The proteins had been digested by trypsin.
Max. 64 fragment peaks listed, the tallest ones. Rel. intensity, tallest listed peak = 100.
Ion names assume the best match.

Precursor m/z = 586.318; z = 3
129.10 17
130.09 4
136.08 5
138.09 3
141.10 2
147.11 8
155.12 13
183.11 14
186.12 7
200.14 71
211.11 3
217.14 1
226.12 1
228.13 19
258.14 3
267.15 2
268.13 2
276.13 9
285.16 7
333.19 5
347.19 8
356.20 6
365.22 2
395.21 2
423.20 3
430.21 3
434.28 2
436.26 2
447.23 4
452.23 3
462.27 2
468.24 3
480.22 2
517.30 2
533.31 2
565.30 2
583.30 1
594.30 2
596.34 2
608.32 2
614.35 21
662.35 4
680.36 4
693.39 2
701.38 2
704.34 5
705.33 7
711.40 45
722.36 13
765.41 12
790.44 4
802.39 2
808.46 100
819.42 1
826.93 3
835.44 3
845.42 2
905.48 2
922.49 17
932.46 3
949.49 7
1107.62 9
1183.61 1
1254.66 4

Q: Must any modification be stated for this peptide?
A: No, there is none to report.

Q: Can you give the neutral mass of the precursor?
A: It comes to 1755.932 Da, via (m/z − 1.00728) × 3.

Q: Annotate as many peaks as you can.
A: y1 147.11, y3 347.19, y5 517.30, y6 614.35, y7 711.40, y7(2+) 356.20, y8 808.46, y9 922.49, y11 1107.62, y13(2+) 701.38, y15(2+) 765.41, b2 228.13, b3 285.16, b8 835.44, b9 949.49, y1-H2O 129.10, y1-NH3 130.09, y2-H2O 258.14, y6-H2O 596.34, y7-H2O 693.39, y8-H2O 790.44, y9-NH3 905.48, b2-NH3 211.11, b3-H2O 267.15, b3-NH3 268.13, b9-NH3 932.46, a2 200.14, internal GK 186.12, internal FGK 333.19, internal PPGI 365.22, internal GAFF 423.20, internal PPGIA 436.26, internal FGKN 447.23, internal PPPGI 462.27, internal PGIAE 468.24, internal PPPGIA 533.31, internal PPGIAE 565.30

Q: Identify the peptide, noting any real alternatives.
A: NLGAFFGKNPPPGIAEK, probability 99%

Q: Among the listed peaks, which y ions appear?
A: y1, y3, y5, y6, y7, y8, y9, y11, y13 and y15.